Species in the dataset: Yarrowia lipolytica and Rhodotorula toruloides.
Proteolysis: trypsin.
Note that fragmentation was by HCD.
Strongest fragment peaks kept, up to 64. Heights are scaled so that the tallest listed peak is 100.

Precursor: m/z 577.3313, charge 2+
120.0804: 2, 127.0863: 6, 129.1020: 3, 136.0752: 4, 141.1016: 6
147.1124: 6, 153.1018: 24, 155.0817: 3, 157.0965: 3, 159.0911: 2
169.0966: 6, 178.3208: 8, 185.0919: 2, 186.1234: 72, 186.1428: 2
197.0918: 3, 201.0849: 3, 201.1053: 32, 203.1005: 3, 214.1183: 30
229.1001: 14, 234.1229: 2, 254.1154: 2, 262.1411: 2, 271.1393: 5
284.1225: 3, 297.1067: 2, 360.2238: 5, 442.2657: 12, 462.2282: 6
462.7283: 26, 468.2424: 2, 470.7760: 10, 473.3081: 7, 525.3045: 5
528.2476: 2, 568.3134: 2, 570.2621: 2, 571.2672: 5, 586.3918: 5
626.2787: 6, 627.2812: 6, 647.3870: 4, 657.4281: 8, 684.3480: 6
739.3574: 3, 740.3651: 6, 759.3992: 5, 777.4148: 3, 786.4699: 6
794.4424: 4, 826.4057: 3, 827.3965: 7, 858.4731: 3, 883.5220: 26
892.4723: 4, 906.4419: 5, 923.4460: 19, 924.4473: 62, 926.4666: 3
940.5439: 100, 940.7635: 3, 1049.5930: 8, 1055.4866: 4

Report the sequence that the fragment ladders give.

The neutral mass is 1152.648 Da for the 2+ precursor at m/z 577.3313.

y series (read from the C-terminus; start 19.018, water plus a proton):
y1 147.1124: +128.0946 = K
y3 360.2238: +213.1114 = a gap that fits G + R, or N + V (order open)
y4 473.3081: +113.0843 = L/I
y5 586.3918: +113.0837 = L/I
y6 657.4281: +71.0363 = A
y7 786.4699: +129.0418 = E
y8 883.5220: +97.0521 = P
y9 940.5439: +57.0219 = G
The whole peptide (MH+) lies 213.11 above the last y ion, matching a gap that fits G + R, or N + V (order open)

From a start of one proton (1.007), the b ions read from the N-terminal end:
b2 214.1183: +213.1110 = a gap that fits G + R, or N + V (order open)
b3 271.1393: +57.0210 = G
b(n) 794.4424: +523.3031 = a stretch of undetermined residues
What is left from the last b ion to MH+ less water: 341.20 = a stretch of undetermined residues

These steps get as far as [213.1110 Da]GPEALL[213.1114 Da]K, leaving the gaps open. L stands for leucine or isoleucine, which have the same mass.

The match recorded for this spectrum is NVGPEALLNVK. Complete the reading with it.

- NV: calculated 213.111, observed 213.1110
- NV: calculated 213.111, observed 213.1114
Total: 1152.650 Da calculated, 1152.648 Da from the precursor.

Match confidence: high
Peak annotations: 127.0863 -> internal-GP-CO | 129.1020 -> y_1-H2O | 147.1124 -> y_1 | 155.0817 -> internal-GP | 157.0965 -> internal-VG | 186.1234 -> a_2 | 197.0918 -> b_2-NH3 | 201.0849 -> internal-EA | 214.1183 -> b_2 | 254.1154 -> b_3-NH3 | 271.1393 -> b_3 | 284.1225 -> internal-GPE | 360.2238 -> y_3 | 442.2657 -> y_8(2+) | 470.7760 -> y_9(2+) | 473.3081 -> y_4 | 586.3918 -> y_5 | 657.4281 -> y_6 | 777.4148 -> b_8-NH3 | 786.4699 -> y_7 | 794.4424 -> b_8 | 883.5220 -> y_8 | 940.5439 -> y_9